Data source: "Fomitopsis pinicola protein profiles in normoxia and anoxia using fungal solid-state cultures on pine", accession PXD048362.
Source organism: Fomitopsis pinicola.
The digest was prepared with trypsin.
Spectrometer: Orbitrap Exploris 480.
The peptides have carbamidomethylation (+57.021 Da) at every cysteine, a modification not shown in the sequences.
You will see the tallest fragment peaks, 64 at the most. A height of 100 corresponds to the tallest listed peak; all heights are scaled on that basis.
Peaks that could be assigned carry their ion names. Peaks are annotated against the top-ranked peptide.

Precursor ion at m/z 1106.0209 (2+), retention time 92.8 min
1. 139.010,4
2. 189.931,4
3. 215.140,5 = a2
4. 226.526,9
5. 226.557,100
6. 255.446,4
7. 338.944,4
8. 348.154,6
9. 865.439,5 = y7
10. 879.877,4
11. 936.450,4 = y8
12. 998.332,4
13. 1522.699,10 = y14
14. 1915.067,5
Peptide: EIAEFVGEVDDAAAFEEIEK
Certainty: 60%
Observed mass: 2210.027 Da